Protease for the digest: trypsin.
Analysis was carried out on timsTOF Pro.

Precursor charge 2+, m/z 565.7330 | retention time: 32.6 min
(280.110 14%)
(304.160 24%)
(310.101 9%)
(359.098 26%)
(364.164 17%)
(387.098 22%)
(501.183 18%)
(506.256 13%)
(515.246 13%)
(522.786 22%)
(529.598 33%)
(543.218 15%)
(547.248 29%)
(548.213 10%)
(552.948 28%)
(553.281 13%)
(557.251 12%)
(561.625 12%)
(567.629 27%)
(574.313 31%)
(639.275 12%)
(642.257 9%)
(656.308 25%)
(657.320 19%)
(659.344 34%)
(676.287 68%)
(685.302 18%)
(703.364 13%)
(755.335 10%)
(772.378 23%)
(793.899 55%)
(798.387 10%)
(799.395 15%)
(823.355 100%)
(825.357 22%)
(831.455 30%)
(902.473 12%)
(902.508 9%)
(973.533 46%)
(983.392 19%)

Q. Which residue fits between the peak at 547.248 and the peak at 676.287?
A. The residue matching the gap of 129.039 is glutamate (E), residue mass 129.043.

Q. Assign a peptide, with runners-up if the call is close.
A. FC[+57.0215]FEQDER
Confidence: firm

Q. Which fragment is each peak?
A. 280.110 = a2; 304.160 = y2; 547.248 = y4; 676.287 = y5; 823.355 = y6; 983.392 = y7